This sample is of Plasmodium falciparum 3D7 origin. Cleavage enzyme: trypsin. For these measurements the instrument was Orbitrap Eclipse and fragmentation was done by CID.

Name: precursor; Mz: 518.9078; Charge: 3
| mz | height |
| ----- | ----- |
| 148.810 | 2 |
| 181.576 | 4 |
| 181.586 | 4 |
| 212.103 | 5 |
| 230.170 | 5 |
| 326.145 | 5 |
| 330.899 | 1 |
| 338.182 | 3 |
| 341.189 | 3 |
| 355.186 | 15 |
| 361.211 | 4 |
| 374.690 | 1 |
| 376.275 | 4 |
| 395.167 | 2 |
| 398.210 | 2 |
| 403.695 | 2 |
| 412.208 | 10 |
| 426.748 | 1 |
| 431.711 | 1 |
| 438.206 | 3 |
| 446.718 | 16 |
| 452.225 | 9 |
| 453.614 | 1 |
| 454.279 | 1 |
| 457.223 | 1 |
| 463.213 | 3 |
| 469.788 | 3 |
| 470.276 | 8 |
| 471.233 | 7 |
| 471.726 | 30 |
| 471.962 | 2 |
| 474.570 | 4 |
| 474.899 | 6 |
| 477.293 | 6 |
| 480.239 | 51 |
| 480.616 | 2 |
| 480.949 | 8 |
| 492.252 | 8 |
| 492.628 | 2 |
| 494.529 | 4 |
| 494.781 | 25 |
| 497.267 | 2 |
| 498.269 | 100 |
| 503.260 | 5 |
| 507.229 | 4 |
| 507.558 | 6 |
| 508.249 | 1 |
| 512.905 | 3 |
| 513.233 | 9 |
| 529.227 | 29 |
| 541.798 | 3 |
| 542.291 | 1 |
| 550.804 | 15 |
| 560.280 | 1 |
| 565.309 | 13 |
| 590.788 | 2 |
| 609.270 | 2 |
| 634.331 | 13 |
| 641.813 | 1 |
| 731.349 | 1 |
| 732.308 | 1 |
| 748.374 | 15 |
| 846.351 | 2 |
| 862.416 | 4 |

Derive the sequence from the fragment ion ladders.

The 3+ precursor ion, m/z 518.9078, has neutral mass 1553.702 Da.

y series, read from the C-terminus, beginning at water plus a proton (19.018):
y2 338.182: +319.164 = possibly R + Y (order not shown)
y3 452.225: +114.043 = N
y4 565.309: +113.084 = L/I
y5 732.308: +166.999 = S(+79.97)
y6 846.351: +114.043 = N
The whole peptide (MH+) lies 708.36 above the last y ion, matching an unassigned stretch

b ladder (N-terminus first), start = proton (1.007):
b1 361.211: +360.204 = M with the terminal +229.16
b2 498.269: +137.058 = H

b 498.269 plus y 846.351 differs from the neutral mass plus two protons by 211.10 = possibly N + P (order not shown)

Reading, N- to C-terminus: (tmt)-MH[gap 211.10]NS(ph)LN[gap 319.164] (unresolved stretches are given as masses). Any L could be I.

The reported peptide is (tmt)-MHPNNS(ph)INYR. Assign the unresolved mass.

Gap 211.10 -> PN (211.096)
Gap 319.164 -> YR (319.164)
Its calculated mass is 1553.701 Da, and the precursor gives 1553.702.

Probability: 0.99
Fragment matches: y2 (338.182) | y3 (452.225) | y4 (565.309) | y5 (732.308) | y6 (846.351) | y8++ (529.227) | b1 (361.211) | b2 (498.269) | b4++ (355.186) | b5++ (412.208) | b8++ (609.270) | y5-H3PO4 (634.331) | y6-H3PO4 (748.374) | y6-H3PO4++ (374.690) | y7-H3PO4 (862.416) | y7-H3PO4++ (431.711) | y8-H3PO4++ (480.239) | b5-NH3++ (403.695) | b6-H3PO4++ (446.718) | b7-H3PO4++ (503.260) | b8-H3PO4++ (560.280) | b9-H3PO4++ (641.813) | a2 (470.276) | p-H2O+++ (512.905) | p-NH3+++ (513.233) | PN internal (212.103) | PNN internal (326.145) | intact tag (230.170)